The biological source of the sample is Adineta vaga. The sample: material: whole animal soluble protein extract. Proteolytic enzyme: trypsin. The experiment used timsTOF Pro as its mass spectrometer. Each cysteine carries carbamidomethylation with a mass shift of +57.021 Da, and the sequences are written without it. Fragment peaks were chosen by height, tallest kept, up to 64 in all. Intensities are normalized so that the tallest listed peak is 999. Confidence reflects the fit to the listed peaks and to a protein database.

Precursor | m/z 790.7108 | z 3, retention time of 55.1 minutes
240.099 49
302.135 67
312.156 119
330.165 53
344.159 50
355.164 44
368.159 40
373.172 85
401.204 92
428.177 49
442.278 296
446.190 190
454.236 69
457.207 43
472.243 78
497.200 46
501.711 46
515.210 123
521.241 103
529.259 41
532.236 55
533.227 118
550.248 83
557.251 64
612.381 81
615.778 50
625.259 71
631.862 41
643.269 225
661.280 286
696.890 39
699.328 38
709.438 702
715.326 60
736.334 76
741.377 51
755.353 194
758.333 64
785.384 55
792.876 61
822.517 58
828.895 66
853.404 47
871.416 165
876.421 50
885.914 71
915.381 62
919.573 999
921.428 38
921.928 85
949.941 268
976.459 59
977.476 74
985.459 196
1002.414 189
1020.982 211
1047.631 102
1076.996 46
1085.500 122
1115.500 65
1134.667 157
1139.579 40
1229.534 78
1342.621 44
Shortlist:
1) VTEAAGADALELNLSCPHGMGEK	very strong
Molecular formula: C98H160N28O36S2
Calculated mass: 2369.0991 Da
Error: +4.8 ppm
Intensity explained: 35%
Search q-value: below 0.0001
Fragment assignments: 521.241 is y5, 755.353 is y7, 915.381 is y8, 1002.414 is y9, 501.711 is y9^2, 1115.500 is y10, 1229.534 is y11, 1342.621 is y12, 736.334 is y13^2, 792.876 is y14^2, 885.914 is y16^2, 921.428 is y17^2, 949.941 is y18^2, 985.459 is y19^2, 1020.982 is y20^2, 1085.500 is y21^2, 330.165 is b3, 401.204 is b4, 472.243 is b5, 529.259 is b6, 715.326 is b8, 976.459 is y19-18^2, 1076.996 is y21-17^2, 312.156 is b3-18, 454.236 is b5-18, 302.135 is internal TEA, 373.172 is internal TEAA